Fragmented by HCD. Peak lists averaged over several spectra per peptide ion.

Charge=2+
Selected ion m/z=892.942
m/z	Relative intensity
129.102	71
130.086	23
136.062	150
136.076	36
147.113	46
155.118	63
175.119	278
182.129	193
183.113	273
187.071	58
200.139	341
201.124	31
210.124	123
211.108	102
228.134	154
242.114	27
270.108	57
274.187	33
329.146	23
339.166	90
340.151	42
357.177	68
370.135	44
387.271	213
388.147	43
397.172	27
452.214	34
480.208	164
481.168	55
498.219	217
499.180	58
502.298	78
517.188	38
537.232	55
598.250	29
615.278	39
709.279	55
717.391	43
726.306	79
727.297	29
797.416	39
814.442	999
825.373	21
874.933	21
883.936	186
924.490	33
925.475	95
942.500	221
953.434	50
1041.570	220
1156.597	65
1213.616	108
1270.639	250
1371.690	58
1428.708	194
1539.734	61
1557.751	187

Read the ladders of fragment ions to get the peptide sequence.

The neutral mass is 1783.869 Da for the 2+ precursor at m/z 892.942.

y ladder from the C-terminus, baseline water + proton = 19.018:
y1 175.119: +156.101 = R
y2 274.187: +99.068 = V
y3 387.271: +113.084 = L/I
y4 502.298: +115.027 = D
y6 717.391: +215.093 = possibly N + T, or Q + S (order not shown)
y7 814.442: +97.051 = P
y8 942.500: +128.058 = Q
y9 1041.570: +99.070 = V
y10 1156.597: +115.027 = D
y11 1213.616: +57.019 = G
y12 1270.639: +57.023 = G
y13 1371.690: +101.051 = T
y14 1428.708: +57.018 = G
y15 1557.751: +129.043 = E
Between the last y ion and the whole peptide (MH+): 227.13 = possibly A + R, or L/I + N, or Q + V (order not shown)

b ladder, starting at 1.007 for a proton, read from the N-terminus:
b2 228.134: +227.127 = possibly A + R, or L/I + N, or Q + V (order not shown)
b3 357.177: +129.043 = E

Partial sequence: (227.127 Da)EGTGGDVQP(215.093 Da)DLVR. L is written for L/I.

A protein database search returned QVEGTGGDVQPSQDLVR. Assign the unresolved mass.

QV accounts for the 227.127 gap (calc. 227.127).
SQ accounts for the 215.093 gap (calc. 215.091).
The peptide's calculated mass is 1783.870 Da.

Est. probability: 99%
Assignments:
* 175.119 = y1
* 187.071 = int. EG
* 200.139 = a2
* 210.124 = b2-H2O
* 211.108 = b2-NH3
* 228.134 = b2
* 274.187 = y2
* 329.146 = int. GGDV
* 339.166 = b3-H2O
* 340.151 = b3-NH3
* 357.177 = b3
* 387.271 = y3
* 397.172 = b4-NH3
* 498.219 = b5-NH3
* 502.298 = y4
* 717.391 = y6
* 726.306 = b8-H2O
* 727.297 = b8-H2O isotope
* 797.416 = y7-NH3
* 814.442 = y7
* 825.373 = b9-H2O
* 883.936 = parent-H2O^2+
* 924.490 = y8-H2O
* 925.475 = y8-NH3
* 942.500 = y8
* 953.434 = b10-H2O
* 1041.570 = y9
* 1156.597 = y10
* 1213.616 = y11
* 1270.639 = y12
* 1371.690 = y13
* 1428.708 = y14
* 1539.734 = y15-H2O
* 1557.751 = y15